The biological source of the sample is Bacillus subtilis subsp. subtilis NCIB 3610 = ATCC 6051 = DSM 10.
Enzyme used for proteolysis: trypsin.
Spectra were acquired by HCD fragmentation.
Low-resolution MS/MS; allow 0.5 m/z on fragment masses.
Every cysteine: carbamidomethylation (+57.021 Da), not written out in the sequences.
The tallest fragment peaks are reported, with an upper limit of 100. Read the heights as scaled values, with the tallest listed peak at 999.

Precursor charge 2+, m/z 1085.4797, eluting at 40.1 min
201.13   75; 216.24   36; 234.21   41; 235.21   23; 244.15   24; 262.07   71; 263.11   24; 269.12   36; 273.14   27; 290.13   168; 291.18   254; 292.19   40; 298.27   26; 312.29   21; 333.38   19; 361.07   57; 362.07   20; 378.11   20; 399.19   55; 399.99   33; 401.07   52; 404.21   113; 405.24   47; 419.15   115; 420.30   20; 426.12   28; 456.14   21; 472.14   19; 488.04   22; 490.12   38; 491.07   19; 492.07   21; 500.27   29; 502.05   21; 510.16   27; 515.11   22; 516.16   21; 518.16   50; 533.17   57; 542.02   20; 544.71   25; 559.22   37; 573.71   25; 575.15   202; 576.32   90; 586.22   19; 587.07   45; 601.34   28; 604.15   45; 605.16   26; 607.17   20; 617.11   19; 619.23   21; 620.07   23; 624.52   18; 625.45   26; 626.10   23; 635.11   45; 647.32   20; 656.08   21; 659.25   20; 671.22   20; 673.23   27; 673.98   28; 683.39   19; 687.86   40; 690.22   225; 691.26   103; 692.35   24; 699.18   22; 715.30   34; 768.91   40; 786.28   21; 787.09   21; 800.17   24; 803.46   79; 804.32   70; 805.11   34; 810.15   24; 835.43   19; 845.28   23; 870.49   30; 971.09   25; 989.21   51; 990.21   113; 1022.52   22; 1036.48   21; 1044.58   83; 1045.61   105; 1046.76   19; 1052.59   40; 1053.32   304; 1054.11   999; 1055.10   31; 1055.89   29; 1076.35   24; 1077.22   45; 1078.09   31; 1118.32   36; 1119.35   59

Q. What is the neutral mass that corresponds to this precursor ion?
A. In daltons, 2168.945, from (m/z − 1.00728) × 2.

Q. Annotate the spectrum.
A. 234.21 (y2 +SK); 291.18 (y3 +G); 404.21 (y4 +I); 518.16 (y5 +N); 575.15 (y6 +G); 690.22 (y7 +D); 803.46 (y8 +I); 201.13 (b2 +TV); 361.07 (b3 +C); 490.12 (b4 +E); 619.23 (b5 +E); 273.14 (y3-H2O); 500.27 (y5-H2O); 673.23 (y7-NH3); 472.14 (b4-H2O); 715.30 (b6-H2O); 362.07 (b3 M+1); 576.32 (y6 M+1); 691.26 (y7 M+1)

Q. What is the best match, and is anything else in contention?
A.
1. TVCEENATM(+15.99)EWIDGNIGSK, probability 0.99

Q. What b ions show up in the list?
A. b2, b3, b4 and b5.

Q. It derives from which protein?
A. Iron-sulfur cluster assembly protein SufB (sufB, O32162), residues 276 to 294.